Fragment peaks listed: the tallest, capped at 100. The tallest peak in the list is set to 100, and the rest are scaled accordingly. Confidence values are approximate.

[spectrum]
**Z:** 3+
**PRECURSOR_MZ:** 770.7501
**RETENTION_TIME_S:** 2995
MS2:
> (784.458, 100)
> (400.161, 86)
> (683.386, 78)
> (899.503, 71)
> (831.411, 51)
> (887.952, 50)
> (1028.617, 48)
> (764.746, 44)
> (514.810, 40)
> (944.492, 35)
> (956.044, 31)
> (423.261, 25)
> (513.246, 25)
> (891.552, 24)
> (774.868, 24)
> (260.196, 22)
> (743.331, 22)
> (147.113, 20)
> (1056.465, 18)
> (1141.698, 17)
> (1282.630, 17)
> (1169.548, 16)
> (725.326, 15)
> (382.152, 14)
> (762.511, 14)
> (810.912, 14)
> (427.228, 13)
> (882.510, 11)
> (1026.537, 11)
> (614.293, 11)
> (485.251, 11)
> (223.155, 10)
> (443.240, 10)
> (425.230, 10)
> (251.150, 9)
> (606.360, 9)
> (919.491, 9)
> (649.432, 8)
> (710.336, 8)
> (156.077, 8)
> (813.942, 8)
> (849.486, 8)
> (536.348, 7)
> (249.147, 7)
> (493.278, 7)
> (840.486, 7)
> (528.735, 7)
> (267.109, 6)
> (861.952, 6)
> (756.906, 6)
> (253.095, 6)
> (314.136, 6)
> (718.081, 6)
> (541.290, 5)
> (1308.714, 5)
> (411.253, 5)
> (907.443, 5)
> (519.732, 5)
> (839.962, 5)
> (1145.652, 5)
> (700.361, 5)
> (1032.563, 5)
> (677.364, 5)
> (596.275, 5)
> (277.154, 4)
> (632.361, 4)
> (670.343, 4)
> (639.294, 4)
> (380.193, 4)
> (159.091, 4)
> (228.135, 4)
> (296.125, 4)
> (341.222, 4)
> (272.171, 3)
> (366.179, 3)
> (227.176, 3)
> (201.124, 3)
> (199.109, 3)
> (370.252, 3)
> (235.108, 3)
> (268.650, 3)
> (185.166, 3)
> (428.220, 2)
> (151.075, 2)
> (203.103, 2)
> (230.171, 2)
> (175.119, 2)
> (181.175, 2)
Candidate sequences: {"FDHITEPSELIHELLIYLK": "confident"}
Modifications: none | Monoisotopic mass: 2309.2307 Da | Matched intensity: 81% | Order not fixed by the main ion series: F1-D2, P7-E9
Peak identities: y1 147.113; y2 260.196; y3 423.261; y4 536.348; y5 649.432; y6 762.511; y7 891.552; y8 1028.617; y8++ 514.810; y9 1141.698; y13++ 784.458; y15++ 899.503; y16++ 956.044; y17+++ 683.386; b3 400.161; b4 513.246; b5 614.293; b6 743.331; b9 1056.465; b9++ 528.735; b10 1169.548; b11 1282.630; b13++ 774.868; b14++ 831.411; b15++ 887.952; b16++ 944.492; b3-H2O 382.152; b5-H2O 596.275; b6-H2O 725.326; b9-H2O++ 519.732; a2 235.108; a4 485.251; precursor-H2O+++ 764.746; internal-HI-CO 223.155; internal-LI 227.176; internal-HI 251.150; internal-DH 253.095; internal-HE 267.109; internal-IY 277.154; internal-EPS-H2O 296.125; internal-EPS 314.136; internal-DHI 366.179; internal-IHE 380.193; internal-ELIH 493.278; internal-PSELIH 677.364

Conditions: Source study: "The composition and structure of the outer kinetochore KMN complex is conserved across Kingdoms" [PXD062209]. Sample organism: Arabidopsis thaliana. Sample details: material: cell suspension culture; extract: GSrhino affinity purification, on-bead digest. Cleaved with trypsin. Acquired on Q Exactive.